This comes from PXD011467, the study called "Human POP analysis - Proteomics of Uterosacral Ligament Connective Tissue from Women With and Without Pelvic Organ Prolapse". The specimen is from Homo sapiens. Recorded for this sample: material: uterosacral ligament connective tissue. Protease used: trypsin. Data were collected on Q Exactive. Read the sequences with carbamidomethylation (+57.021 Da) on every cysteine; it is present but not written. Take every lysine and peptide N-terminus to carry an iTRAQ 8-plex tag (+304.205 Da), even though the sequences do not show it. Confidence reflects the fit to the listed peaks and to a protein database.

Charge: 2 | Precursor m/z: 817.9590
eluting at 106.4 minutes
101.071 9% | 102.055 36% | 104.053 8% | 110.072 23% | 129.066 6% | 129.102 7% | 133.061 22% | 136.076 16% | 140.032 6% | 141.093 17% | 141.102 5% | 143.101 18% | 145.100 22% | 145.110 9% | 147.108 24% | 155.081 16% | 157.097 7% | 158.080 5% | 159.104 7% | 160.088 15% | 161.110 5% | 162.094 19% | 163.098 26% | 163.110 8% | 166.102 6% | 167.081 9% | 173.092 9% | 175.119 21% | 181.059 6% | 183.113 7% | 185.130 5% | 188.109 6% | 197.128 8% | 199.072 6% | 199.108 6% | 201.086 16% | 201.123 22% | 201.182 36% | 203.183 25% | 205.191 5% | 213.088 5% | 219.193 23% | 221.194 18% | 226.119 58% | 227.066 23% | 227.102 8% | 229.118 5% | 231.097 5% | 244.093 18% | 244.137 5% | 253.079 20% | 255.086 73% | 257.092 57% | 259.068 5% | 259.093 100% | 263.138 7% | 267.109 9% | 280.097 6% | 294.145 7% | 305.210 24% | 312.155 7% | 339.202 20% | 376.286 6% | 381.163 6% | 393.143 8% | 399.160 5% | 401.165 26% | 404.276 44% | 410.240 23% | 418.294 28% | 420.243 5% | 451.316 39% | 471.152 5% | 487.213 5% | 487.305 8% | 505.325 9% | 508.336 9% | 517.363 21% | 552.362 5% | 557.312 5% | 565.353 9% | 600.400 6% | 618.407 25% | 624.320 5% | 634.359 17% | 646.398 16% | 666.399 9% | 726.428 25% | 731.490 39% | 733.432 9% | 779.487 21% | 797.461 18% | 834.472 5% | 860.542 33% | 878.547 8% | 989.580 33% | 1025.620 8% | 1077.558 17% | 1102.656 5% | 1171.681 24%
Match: LSLLEELSLAEN
Confidence: good
Elemental formula: C65[13C]7H123N16[15N]O25 | Mass error: -2.9 ppm | Bond coverage: 8 of 11 | Protein match: Mimecan (OGN, P20774) | Location: 166-177 | Protein's organism: Homo sapiens | Cleavage: one end was not made by the enzyme | Order not fixed by the main ion series: S8-E11
What each peak is: 102.055 [E immonium]; 133.061 [y1]; 244.093 [y2-H2O]; 305.210 [cleaved tag]; 418.294 [b1]; 505.325 [b2]; 600.400 [b3-H2O]; 618.407 [b3]; 731.490 [b4]; 860.542 [b5]; 989.580 [b6]; 1102.656 [b7]; 1171.681 [b8-H2O]